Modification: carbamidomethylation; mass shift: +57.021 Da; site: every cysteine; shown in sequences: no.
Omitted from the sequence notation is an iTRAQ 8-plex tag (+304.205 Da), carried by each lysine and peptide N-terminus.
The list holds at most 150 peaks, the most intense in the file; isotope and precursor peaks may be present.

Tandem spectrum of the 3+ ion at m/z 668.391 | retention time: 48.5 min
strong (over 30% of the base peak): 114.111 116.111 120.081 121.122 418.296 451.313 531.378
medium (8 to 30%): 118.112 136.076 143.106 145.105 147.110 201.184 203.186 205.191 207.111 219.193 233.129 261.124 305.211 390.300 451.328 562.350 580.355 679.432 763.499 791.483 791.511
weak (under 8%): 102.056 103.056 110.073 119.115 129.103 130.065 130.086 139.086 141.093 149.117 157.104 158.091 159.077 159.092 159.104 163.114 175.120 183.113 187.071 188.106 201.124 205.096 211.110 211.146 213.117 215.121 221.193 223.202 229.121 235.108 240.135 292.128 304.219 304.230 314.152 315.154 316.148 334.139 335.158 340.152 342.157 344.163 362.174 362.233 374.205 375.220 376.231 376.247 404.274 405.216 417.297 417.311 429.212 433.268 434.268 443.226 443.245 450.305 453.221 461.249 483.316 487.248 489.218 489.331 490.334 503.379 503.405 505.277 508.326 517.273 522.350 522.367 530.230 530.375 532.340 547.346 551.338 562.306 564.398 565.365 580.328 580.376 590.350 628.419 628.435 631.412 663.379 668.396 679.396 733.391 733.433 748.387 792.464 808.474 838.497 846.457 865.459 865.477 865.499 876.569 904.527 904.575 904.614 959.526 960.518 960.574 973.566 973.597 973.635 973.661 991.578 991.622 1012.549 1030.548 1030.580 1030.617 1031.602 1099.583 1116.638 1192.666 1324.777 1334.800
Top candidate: IIPYLSFGEVEK
Assignment confidence: very strong, 99%
Bond coverage: 11 of 11 | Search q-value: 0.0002
Fragment ions:
  114.111 reporter
  116.111 reporter
  118.112 reporter
  119.115 reporter
  121.122 reporter
  136.076 imm. Y
  159.077 GE-CO internal
  183.113 LS-H2O internal
  187.071 GE internal
  201.124 LS internal
  205.096 FG internal
  207.111 SF-CO internal
  233.129 PY-CO internal
  235.108 SF internal
  261.124 PY internal
  292.128 SFG internal
  305.211 tag ion
  334.139 FGE internal
  374.205 IPY internal
  390.300 a1
  418.296 b1
  451.313 y1
  503.379 a2
  531.378 b2
  562.350 y2-H2O
  580.355 y2
  628.435 b3
  668.396 precursor+++
  679.432 y3
  763.499 a4
  791.483 b4
  808.474 y4
  865.499 y5
  904.575 b5
  973.597 b6-H2O
  991.622 b6
  1012.549 y6
  1099.583 y7

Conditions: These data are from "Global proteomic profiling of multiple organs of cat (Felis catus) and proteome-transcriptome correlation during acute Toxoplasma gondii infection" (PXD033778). The specimen is from Felis catus. Experimental condition: time: 7 days post-infection. The proteins had been digested by trypsin. The experiment used TripleTOF 5600 as its mass spectrometer.